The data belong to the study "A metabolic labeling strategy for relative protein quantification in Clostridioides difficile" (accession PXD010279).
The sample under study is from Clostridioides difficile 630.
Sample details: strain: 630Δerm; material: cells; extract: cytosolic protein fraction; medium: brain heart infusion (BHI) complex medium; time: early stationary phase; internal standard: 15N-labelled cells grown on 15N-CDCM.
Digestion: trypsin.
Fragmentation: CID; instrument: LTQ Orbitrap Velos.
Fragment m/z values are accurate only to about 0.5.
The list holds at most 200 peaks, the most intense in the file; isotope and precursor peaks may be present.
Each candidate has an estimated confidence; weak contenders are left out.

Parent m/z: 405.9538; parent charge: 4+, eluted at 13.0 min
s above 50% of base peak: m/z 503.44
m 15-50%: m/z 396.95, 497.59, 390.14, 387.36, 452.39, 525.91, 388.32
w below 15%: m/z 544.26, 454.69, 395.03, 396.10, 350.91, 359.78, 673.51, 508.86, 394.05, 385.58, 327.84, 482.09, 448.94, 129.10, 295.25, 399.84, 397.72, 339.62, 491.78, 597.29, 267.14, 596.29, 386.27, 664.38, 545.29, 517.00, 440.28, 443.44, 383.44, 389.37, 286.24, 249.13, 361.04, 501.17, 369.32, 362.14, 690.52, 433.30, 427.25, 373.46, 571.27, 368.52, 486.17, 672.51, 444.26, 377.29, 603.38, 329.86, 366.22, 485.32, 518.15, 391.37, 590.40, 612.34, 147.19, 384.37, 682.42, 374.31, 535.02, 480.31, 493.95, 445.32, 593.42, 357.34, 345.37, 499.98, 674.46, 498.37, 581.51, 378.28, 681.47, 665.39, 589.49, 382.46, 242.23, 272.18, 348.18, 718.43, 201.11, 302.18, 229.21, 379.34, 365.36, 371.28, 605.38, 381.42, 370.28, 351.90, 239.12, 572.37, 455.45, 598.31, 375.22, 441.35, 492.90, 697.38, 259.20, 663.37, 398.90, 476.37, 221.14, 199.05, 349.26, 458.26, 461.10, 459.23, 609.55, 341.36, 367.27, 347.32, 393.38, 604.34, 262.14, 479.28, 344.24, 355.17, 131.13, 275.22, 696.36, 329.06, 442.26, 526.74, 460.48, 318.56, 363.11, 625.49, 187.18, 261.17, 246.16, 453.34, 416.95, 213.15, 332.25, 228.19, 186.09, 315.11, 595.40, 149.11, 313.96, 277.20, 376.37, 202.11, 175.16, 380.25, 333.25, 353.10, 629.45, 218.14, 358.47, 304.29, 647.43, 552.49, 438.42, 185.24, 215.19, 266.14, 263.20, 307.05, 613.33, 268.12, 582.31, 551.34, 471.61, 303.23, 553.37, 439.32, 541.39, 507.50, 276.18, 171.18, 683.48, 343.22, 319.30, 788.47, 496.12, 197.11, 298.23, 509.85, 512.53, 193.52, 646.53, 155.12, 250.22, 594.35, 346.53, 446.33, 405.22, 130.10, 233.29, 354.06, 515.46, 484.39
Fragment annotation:
y1 147.19
y7++ 395.03
y9++ 525.91
y13+++ 503.44
y12-H2O+++ 454.69
b6++ or y6++ 359.78
y8++ or b8++ 452.39
Peptide call: IKEAEM(+15.99)NAEADKQK (99%)
Mods: oxidation on M6
Monoisotopic mass: 1619.7825 Da
Error: +2.2 ppm
Share of listed intensity explained: 25%
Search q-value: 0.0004
Source protein: Chaperone protein DnaK (dnaK, Q182E8)
Organism: Clostridioides difficile
Observed mass: 1619.786 Da